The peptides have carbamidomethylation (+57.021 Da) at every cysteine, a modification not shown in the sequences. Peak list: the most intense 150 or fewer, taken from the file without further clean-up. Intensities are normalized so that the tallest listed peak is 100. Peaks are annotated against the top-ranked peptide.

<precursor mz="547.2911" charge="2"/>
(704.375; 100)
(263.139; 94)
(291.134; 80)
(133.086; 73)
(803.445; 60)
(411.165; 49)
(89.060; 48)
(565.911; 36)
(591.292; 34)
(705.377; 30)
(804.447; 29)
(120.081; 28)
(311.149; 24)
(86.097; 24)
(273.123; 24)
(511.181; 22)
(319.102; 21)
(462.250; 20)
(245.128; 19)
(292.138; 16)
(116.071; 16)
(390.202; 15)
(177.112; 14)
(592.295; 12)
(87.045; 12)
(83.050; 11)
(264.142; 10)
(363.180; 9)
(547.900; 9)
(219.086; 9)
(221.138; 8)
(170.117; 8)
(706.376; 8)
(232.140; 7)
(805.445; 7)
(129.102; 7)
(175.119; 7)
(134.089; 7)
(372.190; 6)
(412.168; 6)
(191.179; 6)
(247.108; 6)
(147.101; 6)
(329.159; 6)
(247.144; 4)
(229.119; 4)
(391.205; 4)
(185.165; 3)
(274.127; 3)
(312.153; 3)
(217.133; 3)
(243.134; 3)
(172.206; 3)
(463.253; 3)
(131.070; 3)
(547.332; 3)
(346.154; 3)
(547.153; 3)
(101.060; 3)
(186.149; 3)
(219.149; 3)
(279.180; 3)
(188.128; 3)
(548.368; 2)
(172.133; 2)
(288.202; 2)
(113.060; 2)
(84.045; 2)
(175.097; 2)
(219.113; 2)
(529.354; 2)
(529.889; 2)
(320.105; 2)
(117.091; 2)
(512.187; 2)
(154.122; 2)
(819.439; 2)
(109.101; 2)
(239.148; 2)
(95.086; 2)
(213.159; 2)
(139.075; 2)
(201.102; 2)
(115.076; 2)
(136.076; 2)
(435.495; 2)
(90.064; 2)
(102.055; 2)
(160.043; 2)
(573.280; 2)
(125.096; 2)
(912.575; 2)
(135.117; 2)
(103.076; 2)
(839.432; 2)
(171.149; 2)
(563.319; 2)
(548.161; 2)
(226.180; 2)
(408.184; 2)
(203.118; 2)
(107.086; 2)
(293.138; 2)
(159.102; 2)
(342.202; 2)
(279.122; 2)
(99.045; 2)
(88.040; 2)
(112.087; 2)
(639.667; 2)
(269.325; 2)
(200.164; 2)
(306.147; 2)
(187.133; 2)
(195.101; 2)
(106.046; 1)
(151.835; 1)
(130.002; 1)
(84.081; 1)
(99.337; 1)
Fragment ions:
y1 175.119
y2 232.140
y3 363.180
y4 462.250
y5 591.292
y6 704.375
y7 803.445
b2 291.134
b3 390.202
y3-NH3 346.154
y5-H2O 573.280
b2-H2O 273.123
b3-H2O 372.190
a1 116.071
a2 263.139
internal-VL-CO 185.165
internal-VL 213.159
internal-FV-CO 219.149
internal-EV 229.119
internal-LE 243.134
internal-FV 247.144
internal-VLE 342.202
imm(E-H2O) 84.045
imm(L/I) 86.097
imm(E) 102.055
imm(R-NH3) 112.087
imm(F) 120.081
a2 isotope 264.142
b2-H2O isotope 274.127
b2 isotope 292.138
b3 isotope 391.205
y4 isotope 463.253
y5 isotope 592.295
y6 isotope 705.377
y6 2nd isotope 706.376
y7 isotope 804.447
y7 2nd isotope 805.445
First choice: (+42.01)-TFVLEVMGR (99%)
PTMs: acetylation on the N-terminus
Chemical formula: C49H80N12O14S
Error: +3.5 ppm
Matched intensity: 56%
Neutral mass: 1092.568 Da
Order not shown by the fragments: T1-F2

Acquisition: Species: Homo sapiens. Conditions of this sample: strain: A549; material: cells; treatment: TNF-alpha; extract: FLAG-TNF receptor complex pull-down, in-gel digestion; method: SILAC labelling; fraction: 4. The proteins were cleaved with trypsin. Acquired with HCD fragmentation.